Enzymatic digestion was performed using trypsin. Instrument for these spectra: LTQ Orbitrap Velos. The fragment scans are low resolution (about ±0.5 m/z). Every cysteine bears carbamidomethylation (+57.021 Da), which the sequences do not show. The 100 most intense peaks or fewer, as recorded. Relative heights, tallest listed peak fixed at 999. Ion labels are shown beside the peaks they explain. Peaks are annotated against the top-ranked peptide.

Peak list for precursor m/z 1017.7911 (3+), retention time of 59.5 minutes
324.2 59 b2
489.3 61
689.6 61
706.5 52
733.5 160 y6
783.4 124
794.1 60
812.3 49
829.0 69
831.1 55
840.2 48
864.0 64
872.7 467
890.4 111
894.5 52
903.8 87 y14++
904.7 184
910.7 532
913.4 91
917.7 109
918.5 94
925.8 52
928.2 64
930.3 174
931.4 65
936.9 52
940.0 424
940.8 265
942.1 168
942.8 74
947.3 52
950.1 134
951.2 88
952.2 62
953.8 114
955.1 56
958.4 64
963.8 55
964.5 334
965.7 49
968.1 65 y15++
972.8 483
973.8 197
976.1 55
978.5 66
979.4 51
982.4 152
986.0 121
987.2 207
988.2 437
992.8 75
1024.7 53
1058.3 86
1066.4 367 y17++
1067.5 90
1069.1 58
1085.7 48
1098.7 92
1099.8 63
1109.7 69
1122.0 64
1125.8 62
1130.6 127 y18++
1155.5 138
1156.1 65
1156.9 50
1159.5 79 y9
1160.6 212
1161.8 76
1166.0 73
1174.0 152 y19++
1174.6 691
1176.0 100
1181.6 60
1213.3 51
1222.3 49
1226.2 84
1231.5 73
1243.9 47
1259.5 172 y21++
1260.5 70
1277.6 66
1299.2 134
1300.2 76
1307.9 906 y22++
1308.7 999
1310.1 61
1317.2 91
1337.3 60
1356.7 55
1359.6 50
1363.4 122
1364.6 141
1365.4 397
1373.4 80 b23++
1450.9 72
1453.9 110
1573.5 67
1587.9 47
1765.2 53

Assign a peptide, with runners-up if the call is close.
* YCNPGISEPVKIENYQHCEPSELCK 99%